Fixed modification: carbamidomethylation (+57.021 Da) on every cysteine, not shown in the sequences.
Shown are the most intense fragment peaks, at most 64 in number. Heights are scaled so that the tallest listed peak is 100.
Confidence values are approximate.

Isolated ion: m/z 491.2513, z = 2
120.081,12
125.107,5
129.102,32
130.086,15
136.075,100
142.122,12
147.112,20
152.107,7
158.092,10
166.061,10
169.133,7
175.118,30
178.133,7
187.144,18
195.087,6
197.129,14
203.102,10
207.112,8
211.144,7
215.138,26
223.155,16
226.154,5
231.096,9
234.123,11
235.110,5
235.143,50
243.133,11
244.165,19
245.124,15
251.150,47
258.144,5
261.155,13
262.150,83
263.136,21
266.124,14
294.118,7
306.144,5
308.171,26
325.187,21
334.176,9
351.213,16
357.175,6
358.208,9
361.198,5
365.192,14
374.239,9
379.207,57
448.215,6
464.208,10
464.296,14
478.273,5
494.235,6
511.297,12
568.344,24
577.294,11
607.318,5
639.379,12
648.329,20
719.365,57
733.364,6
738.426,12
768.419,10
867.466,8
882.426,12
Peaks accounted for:
- 136.075: Y immonium
- 158.092: y1-NH3
- 175.118: y1
- 235.143: a2
- 262.150: y2
- 263.136: b2
- 306.144: YAA internal
- 334.176: b3
- 464.208: y4
- 577.294: y5
- 648.329: y6
- 719.365: y7
- 882.426: y8
Best candidate: VYAALSDSR
Posterior probability: 99%
Formula: C42H68N12O15 | Mass error: -4.7 ppm | Explained intensity: 38% | Bond coverage: 7 of 8 | Species: Mus musculus | Precursor neutral mass: 980.488 Da | Order not shown by the fragments: S6-D7

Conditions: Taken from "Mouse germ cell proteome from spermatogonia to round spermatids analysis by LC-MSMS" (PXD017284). This one is from Mus musculus. Recorded for this sample: material: male germ cells; fraction: fraction 2. Protein cleavage by trypsin. Fragment spectra were generated by HCD and measured on Q Exactive HF.